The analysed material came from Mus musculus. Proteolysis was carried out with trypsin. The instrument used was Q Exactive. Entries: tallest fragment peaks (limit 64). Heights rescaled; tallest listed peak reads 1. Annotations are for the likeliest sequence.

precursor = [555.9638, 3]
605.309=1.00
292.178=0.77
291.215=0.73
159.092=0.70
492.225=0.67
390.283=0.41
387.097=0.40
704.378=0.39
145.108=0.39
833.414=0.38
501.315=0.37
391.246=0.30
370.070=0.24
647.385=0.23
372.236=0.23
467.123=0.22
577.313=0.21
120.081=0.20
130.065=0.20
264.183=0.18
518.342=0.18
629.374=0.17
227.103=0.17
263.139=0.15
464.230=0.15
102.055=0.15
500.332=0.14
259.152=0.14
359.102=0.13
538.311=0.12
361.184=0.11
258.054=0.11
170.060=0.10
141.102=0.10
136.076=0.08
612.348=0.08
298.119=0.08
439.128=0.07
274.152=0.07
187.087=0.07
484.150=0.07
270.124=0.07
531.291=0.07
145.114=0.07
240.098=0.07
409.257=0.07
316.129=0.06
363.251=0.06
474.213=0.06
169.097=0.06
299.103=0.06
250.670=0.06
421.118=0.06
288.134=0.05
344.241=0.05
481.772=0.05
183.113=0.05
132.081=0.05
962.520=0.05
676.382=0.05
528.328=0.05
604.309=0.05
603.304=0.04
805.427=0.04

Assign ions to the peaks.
{"y1 +K(+144.10)": 291.22, "y2 +V": 390.28, "y3 +Q": 518.34, "y4 +E": 647.39, "y7^2 +VEW": 531.29, "b1 +(+144.10)-E": 274.15, "b2 +S": 361.18, "b3 +M": 492.23, "b4 +L": 605.31, "b5 +V": 704.38, "b6 +E": 833.41, "y3-H2O": 500.33, "y3-NH3": 501.32, "y4-H2O": 629.37, "b3-H2O": 474.21, "a3": 464.23, "a4": 577.31, "a5": 676.38, "a6": 805.43, "internal EW-CO": 288.13, "internal EW-H2O": 298.12, "internal EW": 316.13, "Imm-E": 102.06, "Imm-W": 159.09, "whole tag": 145.11}

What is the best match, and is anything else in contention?
(+144.10)-ESMLVEWEQVK(+144.10) (high)

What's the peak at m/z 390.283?
The ion observed at m/z 390.283 is y2. It represents the last 2 residues (VK), charge 1+.

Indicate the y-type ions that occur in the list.
y1, y2, y3, y4 and y7.

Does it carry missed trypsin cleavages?
Missed cleavages: none.

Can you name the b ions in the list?
b1, b2, b3, b4, b5 and b6.